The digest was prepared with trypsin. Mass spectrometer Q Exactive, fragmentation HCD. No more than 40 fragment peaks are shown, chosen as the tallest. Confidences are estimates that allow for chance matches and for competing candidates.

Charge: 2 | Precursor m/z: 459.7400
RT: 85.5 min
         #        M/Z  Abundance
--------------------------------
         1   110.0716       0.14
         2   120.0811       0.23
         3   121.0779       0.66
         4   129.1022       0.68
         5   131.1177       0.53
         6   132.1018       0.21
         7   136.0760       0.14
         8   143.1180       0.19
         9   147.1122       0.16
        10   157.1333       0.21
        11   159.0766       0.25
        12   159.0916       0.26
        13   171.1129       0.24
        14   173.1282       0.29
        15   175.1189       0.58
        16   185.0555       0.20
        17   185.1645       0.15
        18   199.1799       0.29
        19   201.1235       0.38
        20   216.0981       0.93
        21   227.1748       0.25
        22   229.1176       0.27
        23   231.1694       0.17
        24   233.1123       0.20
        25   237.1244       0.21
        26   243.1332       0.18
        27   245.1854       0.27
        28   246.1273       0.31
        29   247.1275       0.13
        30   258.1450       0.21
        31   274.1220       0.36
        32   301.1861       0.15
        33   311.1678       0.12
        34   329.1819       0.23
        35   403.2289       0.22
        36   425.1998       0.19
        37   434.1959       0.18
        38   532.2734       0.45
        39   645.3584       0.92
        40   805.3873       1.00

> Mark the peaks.
m/z 175.1189: y1
m/z 246.1273: a2
m/z 274.1220: b2
m/z 403.2289: y3
m/z 532.2734: y4
m/z 645.3584: y5
m/z 805.3873: y6

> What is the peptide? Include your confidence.
IC(cam)LEVER
Certainty: confident, 98%
Other possibilities: none